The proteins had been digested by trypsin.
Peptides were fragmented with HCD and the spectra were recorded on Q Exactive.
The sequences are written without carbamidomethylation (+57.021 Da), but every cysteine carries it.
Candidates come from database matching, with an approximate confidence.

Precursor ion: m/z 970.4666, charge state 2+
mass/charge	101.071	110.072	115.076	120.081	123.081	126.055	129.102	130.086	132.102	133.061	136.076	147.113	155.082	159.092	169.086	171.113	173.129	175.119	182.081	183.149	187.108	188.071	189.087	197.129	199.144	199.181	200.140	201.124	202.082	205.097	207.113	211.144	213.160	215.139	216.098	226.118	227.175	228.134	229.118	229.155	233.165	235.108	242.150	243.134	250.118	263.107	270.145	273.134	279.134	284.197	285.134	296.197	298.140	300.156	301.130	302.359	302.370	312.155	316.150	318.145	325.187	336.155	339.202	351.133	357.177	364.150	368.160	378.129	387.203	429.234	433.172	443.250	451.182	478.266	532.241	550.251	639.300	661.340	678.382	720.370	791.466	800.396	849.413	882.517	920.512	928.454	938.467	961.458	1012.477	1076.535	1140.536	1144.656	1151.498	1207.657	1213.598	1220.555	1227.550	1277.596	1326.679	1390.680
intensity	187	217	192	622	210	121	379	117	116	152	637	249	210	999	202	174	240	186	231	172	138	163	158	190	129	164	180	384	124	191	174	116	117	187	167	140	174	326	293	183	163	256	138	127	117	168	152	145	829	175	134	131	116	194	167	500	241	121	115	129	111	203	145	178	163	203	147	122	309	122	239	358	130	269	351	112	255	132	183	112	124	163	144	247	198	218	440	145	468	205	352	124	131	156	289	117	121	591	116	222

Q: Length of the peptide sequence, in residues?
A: The peptide has 16 residues.

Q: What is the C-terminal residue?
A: That is methionine (M).

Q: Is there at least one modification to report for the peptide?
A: Yes, the peptide is modified: oxidation on M16.

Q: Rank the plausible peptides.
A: SFESVIHQYETTVRPM(+15.99)
Confidence: 0.98

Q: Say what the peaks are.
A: {"101.07": "imm. Q", "110.07": "imm. H", "120.08": "imm. F", "136.08": "imm. Y", "207.11": "a2", "235.11": "b2", "263.11": "y2", "298.14": "ESV-H2O internal", "316.15": "ESV internal", "336.16": "a3", "364.15": "b3", "429.23": "ESVI internal", "433.17": "b4-H2O", "451.18": "b4", "532.24": "b5-H2O", "550.25": "b5", "639.30": "y10^2", "720.37": "y6", "800.40": "b7", "849.41": "y7", "928.45": "b8", "938.47": "prec-CH4SO^2", "961.46": "prec-H2O^2", "1012.48": "y8", "1076.54": "y9-CH4SO", "1140.54": "y9", "1213.60": "y10-CH4SO", "1220.56": "b10", "1277.60": "y10", "1326.68": "y11-CH4SO", "1390.68": "y11"}

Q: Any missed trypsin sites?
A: It has none.